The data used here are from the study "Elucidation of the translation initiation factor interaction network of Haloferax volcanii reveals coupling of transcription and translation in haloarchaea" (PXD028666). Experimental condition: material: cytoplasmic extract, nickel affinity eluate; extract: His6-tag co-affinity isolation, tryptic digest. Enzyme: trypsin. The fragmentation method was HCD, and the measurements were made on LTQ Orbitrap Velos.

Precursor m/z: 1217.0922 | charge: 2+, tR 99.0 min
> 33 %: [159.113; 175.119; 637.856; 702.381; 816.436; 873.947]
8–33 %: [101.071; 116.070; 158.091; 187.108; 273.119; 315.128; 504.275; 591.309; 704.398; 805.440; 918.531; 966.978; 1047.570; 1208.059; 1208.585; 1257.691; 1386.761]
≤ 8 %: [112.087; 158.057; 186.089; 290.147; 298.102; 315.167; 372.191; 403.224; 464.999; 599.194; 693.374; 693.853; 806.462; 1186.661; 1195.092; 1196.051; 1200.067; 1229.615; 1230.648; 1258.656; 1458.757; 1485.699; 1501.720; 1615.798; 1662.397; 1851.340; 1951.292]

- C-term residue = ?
  Arginine, i.e. R.

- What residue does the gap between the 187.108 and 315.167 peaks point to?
  The observed gap, 128.059, agrees with the residue mass of glutamine (Q), 128.059.

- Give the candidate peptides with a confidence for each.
  SVQGEADDLDEARELTLSTIDR
Match probability: 0.99

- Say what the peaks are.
  101.071 -> Q immonium; 112.087 -> R-NH3 immonium; 158.091 -> y_1-NH3+; 159.113 -> a_2+; 175.119 -> y_1+; 186.089 -> int QG; 187.108 -> b_2+; 273.119 -> y_2-NH3+; 290.147 -> y_2+; 315.128 -> int QGE; 315.167 -> b_3+; 372.191 -> b_4+; 403.224 -> y_3+; 504.275 -> y_4+; 591.309 -> y_5+; 637.856 -> y_11++; 693.374 -> y_12-H2O++; 693.853 -> y_12-NH3++; 702.381 -> y_12++; 704.398 -> y_6+; 805.440 -> y_7+; 816.436 -> y_14++; 873.947 -> y_15++; 918.531 -> y_8+; 966.978 -> y_17++; 1047.570 -> y_9+; 1186.661 -> y_10-NH3+; 1208.585 -> p-NH3++; 1257.691 -> y_11-NH3+

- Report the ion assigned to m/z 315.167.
  Identity of m/z 315.167: b_3+ - the first 3 residues (SVQ), charge 1+.

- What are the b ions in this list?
  b2, b3 and b4.

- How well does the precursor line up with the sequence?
  Against the calculated m/z of 1217.0906, the error is +1.3 ppm.